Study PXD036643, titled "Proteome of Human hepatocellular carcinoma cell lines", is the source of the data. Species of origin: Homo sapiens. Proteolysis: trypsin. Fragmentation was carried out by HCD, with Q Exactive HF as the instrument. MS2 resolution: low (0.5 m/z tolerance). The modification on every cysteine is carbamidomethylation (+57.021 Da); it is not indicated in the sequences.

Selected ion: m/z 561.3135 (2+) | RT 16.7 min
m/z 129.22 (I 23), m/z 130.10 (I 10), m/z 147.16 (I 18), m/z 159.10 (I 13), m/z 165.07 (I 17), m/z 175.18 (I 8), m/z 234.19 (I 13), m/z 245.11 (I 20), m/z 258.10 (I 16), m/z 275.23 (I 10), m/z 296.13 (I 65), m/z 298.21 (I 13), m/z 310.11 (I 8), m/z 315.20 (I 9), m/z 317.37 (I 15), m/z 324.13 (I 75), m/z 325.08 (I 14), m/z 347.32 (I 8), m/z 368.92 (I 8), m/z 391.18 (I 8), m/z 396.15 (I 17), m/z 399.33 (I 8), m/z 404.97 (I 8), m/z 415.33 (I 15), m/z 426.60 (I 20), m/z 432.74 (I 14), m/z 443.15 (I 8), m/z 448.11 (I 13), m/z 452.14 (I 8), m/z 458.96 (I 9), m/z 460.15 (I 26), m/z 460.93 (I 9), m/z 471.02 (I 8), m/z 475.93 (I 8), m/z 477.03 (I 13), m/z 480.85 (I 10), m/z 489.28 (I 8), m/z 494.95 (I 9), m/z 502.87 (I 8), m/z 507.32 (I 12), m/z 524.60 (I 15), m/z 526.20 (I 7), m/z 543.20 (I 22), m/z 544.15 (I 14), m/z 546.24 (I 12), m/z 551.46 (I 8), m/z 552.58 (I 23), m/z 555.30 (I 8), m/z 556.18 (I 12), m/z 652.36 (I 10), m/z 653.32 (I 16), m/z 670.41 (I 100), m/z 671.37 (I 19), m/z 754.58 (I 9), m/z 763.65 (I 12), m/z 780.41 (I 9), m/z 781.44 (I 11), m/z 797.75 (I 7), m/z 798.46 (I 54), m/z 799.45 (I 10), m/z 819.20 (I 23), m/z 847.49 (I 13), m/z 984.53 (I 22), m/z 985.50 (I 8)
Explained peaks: {"y(1)": 147.16, "y(2)": 275.23, "y(4)": 460.15, "y(6)": 670.41, "y(7)": 798.46, "y(8)": 984.53, "b(2)": 324.13, "b(3)": 452.14, "b(7)": 847.49, "y(2)-NH3": 258.10, "y(4)-NH3": 443.15, "y(6)-NH3": 653.32, "y(7)-NH3": 781.44, "a(2)": 296.13, "precursor-H2O 2+": 552.58, "imm W": 159.10, "y(6) isotope": 671.37, "y(7) isotope": 799.45, "y(8) isotope": 985.50}
Candidate peptides:
- HWKPLGQQK (almost certain)
Formula: C52H80N16O12
Calculated monoisotopic mass: 1120.6142 Da
Precursor mass error: -1.5 ppm
Matched intensity: 50%
Species: Homo sapiens
Measured neutral mass: 1120.612 Da